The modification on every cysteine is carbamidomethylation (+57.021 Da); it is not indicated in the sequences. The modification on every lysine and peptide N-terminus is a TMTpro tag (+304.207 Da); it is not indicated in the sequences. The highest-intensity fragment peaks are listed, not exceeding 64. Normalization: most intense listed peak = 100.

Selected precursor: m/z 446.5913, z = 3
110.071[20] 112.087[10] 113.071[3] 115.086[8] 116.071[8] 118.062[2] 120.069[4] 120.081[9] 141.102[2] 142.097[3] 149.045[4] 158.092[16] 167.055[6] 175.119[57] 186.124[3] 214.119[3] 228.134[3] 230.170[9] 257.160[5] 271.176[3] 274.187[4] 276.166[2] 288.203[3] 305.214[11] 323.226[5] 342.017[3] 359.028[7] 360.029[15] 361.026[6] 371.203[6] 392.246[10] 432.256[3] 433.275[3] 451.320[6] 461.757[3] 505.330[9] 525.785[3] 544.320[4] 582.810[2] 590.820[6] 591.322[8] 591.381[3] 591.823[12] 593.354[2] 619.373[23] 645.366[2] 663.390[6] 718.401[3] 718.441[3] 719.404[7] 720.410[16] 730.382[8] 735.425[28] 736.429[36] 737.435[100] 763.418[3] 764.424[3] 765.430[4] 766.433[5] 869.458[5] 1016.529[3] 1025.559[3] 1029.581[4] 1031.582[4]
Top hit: FRGEQQLR
Chance of being right: 0.99
Other candidates: nothing close
Calculated monoisotopic mass: 1336.7536 Da
Share of listed intensity explained: 23%
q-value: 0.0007
From protein: 2-oxoglutarate and iron-dependent oxygenase domain-containing protein 2 (OGFOD2, Q6N063)
Species: Homo sapiens
Precursor neutral mass: 1336.752 Da
Residues the ladder does not order: F1-R2, G3-E4
Fragment annotation:
110.071[20](?) 112.087[10](immonium R-NH3) 113.071[3](?) 115.086[8](?) 116.071[8](?) 118.062[2](?) 120.069[4](?) 120.081[9](immonium F) 141.102[2](?) 142.097[3](?) 149.045[4](?) 158.092[16](y1-NH3) 167.055[6](?) 175.119[57](y1) 186.124[3](?) 214.119[3](?) 228.134[3](?) 230.170[9](?) 257.160[5](?) 271.176[3](y2-NH3) 274.187[4](?) 276.166[2](?) 288.203[3](y2) 305.214[11](intact tag) 323.226[5](?) 342.017[3](?) 359.028[7](?) 360.029[15](?) 361.026[6](?) 371.203[6](?) 392.246[10](?) 432.256[3](?) 433.275[3](?) 451.320[6](?) 461.757[3](b5++) 505.330[9](?) 525.785[3](b6++) 544.320[4](y4) 582.810[2](?) 590.820[6](?) 591.322[8](?) 591.381[3](?) 591.823[12](?) 593.354[2](?) 619.373[23](?) 645.366[2](?) 663.390[6](?) 718.401[3](?) 718.441[3](?) 719.404[7](?) 720.410[16](?) 730.382[8](y6) 735.425[28](?) 736.429[36](?) 737.435[100](?) 763.418[3](?) 764.424[3](?) 765.430[4](?) 766.433[5](?) 869.458[5](y7-NH3) 1016.529[3](?) 1025.559[3](?) 1029.581[4](?) 1031.582[4](?)

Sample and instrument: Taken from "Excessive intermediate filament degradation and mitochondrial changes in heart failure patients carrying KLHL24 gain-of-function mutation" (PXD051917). Sample from Homo sapiens. Protein digestion was performed with trypsin. MS/MS on Orbitrap Exploris 480, fragmentation by HCD.